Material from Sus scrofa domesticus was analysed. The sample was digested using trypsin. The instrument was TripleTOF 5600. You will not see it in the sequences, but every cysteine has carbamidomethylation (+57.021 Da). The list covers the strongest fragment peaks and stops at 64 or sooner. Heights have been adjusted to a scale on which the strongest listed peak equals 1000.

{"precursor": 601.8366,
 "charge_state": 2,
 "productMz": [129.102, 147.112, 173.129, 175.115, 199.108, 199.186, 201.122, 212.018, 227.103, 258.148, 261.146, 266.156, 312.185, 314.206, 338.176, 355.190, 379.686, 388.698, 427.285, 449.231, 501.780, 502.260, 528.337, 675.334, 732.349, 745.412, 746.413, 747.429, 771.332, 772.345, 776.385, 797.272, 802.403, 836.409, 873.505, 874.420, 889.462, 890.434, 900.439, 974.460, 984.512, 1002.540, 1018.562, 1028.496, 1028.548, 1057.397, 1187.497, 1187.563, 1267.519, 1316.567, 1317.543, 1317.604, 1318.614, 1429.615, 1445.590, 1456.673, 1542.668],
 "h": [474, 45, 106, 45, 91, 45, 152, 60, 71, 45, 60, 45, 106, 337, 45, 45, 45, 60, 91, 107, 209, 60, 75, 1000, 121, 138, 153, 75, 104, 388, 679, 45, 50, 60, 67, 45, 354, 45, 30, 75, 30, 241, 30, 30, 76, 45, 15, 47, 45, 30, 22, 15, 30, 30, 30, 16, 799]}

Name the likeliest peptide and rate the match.
1) SLLLTPEHHR, probability 99%

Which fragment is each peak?
y5: 675.334
y6: 776.385
y7: 889.462
b3: 314.206
y8: 1002.540
y8++: 501.780
b2: 201.122
y3: 449.231
a2: 173.129
int(TP): 199.108
b4: 427.285
b9: 1028.548
b5: 528.337
int(PE): 227.103
y6++: 388.698
y5++: 338.176
y6-H2O++: 379.686

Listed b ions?
b2, b3, b4, b5 and b9.